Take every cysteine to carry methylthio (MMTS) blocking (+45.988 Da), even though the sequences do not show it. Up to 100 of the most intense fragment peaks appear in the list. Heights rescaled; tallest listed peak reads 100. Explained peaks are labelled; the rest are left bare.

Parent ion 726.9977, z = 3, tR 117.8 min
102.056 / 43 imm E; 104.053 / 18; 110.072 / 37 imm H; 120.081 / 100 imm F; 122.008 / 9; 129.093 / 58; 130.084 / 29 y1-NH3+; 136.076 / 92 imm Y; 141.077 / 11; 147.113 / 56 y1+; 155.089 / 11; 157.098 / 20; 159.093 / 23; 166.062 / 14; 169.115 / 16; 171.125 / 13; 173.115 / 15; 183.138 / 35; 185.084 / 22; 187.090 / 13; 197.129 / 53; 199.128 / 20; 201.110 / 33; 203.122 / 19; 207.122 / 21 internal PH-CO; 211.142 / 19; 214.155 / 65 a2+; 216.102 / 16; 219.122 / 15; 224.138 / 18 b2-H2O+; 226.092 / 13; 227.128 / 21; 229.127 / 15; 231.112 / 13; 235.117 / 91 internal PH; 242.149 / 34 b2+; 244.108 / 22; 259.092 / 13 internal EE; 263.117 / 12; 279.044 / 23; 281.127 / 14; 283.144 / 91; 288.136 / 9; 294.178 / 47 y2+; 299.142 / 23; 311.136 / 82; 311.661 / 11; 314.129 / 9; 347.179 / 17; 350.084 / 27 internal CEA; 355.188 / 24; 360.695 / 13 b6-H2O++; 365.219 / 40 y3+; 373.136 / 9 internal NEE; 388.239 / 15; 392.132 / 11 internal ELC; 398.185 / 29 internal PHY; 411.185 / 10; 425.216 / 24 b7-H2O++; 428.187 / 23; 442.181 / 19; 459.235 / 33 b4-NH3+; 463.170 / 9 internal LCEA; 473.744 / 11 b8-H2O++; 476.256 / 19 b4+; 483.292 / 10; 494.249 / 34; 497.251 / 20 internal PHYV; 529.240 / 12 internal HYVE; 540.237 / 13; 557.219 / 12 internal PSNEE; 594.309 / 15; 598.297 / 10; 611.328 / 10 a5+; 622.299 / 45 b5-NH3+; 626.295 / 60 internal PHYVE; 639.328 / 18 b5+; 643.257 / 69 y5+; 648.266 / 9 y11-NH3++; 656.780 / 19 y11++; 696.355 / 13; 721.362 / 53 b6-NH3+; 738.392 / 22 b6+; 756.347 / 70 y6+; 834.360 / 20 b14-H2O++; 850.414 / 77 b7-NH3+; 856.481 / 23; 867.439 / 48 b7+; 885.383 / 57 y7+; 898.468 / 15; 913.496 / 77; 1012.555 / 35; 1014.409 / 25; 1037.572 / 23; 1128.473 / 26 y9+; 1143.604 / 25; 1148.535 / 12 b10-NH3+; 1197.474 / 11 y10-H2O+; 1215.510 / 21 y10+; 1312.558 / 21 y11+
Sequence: QLPHYVEPSNEELCEAFK
Posterior probability: 99%
Molecular formula: C96H143N23O31S2 | Precursor mass error: -2.2 ppm | Explained intensity: 56% | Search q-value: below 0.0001 | Stretches of unproven order: Q1-L2, P3-H4, N10-E11, C14-E15

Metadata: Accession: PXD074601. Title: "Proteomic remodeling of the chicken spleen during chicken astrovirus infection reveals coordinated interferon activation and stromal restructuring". Sample origin: Gallus gallus. Sample details: strain: specific-pathogen-free White Leghorn; material: spleen; time: 4 days post-infection. The sample was digested using trypsin. Instrument | Q Exactive.